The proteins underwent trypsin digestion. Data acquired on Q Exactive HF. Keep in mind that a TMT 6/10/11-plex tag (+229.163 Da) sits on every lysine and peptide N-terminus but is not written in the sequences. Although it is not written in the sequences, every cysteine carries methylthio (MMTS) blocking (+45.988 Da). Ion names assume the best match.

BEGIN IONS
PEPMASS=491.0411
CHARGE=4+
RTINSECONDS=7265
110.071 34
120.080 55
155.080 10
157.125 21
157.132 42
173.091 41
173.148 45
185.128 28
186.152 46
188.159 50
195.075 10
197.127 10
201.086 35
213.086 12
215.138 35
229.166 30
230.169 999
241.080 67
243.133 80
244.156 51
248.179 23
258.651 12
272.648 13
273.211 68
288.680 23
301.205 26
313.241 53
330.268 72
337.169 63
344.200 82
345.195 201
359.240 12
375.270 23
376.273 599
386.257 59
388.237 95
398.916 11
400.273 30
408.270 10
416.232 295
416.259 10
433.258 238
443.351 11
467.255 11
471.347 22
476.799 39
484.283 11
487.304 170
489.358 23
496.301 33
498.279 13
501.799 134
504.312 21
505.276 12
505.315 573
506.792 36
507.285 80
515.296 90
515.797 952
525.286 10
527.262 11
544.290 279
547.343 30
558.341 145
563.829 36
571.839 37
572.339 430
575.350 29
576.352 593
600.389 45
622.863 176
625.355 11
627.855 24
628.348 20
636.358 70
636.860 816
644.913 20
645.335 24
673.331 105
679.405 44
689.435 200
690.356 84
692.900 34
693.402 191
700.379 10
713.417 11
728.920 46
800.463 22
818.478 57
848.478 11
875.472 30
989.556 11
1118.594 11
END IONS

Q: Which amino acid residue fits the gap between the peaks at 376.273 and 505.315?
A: The interval measures 129.042 and matches glutamate (E), residue mass 129.043.

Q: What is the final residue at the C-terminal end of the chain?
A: K = lysine.

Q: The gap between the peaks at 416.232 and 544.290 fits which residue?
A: gap=128.058; residue=glutamine (Q); residue mass=128.059

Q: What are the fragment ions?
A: 376.273 y1 +K | 505.315 y2 +E | 576.352 y3 +A | 288.680 y3(2+) | 689.435 y4 +L | 818.478 y5 +E | 644.913 y7(2+) +KL | 345.195 b1 +D | 416.232 b2 +A | 544.290 b3 +Q | 673.331 b4 +E | 515.797 b5(2+) +K | 572.339 b6(2+) +L | 636.860 b7(2+) +E | 693.402 b8(2+) +L | 728.920 b9(2+) +A | 487.304 y2-H2O | 244.156 y2-H2O(2+) | 558.341 y3-H2O | 800.463 y5-H2O | 527.262 b3-NH3 | 506.792 b5-H2O(2+) | 507.285 b5-NH3(2+) | 563.829 b6-NH3(2+) | 627.855 b7-H2O(2+) | 628.348 b7-NH3(2+) | 388.237 a2 | 645.335 a4 | 157.132 int LA-CO | 173.091 int AE-CO | 185.128 int LA | 201.086 int AE | 215.138 int LE-CO | 243.133 int LE | 443.351 int KL-CO | 471.347 int KL | 600.389 int EKL | 230.169 whole tag

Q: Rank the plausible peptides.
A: DAQEKLELAEK [99%]

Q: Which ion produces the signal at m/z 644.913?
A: That peak, m/z 644.913, is y7(2+): the last 7 residues (KLELAEK), charge 2+.

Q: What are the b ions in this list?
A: b1, b2, b3, b4, b5, b6, b7, b8 and b9.

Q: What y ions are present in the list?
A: y1, y2, y3, y4, y5 and y7.

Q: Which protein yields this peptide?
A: Tropomyosin alpha-3 chain (Tpm3, P21107, Mus musculus), residues 67 to 77 (not unique: other genes encoding it, 2).